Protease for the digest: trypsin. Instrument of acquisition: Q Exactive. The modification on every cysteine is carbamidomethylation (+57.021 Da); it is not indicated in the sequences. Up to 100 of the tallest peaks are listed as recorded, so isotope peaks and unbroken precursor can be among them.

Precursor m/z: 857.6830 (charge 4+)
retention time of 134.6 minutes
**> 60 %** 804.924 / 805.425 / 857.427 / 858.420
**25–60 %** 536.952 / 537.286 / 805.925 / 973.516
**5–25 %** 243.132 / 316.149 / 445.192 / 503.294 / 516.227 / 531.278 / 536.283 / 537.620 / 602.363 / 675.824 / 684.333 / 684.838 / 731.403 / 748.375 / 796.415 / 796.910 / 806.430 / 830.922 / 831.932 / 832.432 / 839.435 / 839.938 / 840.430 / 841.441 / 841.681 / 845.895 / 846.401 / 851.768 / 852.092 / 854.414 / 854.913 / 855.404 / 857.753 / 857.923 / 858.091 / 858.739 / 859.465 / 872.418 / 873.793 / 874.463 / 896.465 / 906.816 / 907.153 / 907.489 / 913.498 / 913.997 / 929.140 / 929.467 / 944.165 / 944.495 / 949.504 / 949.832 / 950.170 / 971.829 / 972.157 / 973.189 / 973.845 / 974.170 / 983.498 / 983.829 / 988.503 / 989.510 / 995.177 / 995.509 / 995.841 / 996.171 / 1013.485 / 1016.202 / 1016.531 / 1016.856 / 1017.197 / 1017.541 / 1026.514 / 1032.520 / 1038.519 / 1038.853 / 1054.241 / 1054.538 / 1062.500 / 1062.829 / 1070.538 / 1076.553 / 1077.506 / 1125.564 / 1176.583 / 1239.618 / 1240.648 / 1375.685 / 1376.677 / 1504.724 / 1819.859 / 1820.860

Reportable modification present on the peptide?
Yes, as follows: oxidation on M7.

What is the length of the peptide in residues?
A total of 29 residues.

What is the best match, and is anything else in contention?
SDLEAQM[+15.9949]ESLKEELLSLKQNHEQEVNTLR [99%]

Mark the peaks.
243.132 → int LE
316.149 → b3
445.192 → b4
503.294 → y4
516.227 → b5
536.952 → y13+++
537.286 → y13+++ 13C
537.620 → y13+++ 13C2
602.363 → y5
675.824 → y11-NH3++
684.333 → y11++
684.838 → y11++ 13C
731.403 → y6
748.375 → y12++
796.415 → y13-NH3++
796.910 → y13-NH3++ 13C
804.924 → y13++
805.425 → y13++ 13C
805.925 → y13++ 13C2
806.430 → y13++ 13C3
839.435 → y14-H2O++
839.938 → y14-H2O++ 13C
841.441 → y7-H2O
841.681 → p-CH4SO++++
859.465 → y7
896.465 → y15-NH3++
988.503 → y8
989.510 → y8 13C
995.177 → y25+++
995.509 → y25+++ 13C
995.841 → y25+++ 13C2
996.171 → y25+++ 13C3
1125.564 → y9
1239.618 → y10
1819.859 → b16
1820.860 → b16 13C

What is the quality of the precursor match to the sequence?
m/z calculated: 857.6807. Resulting error: +2.7 ppm.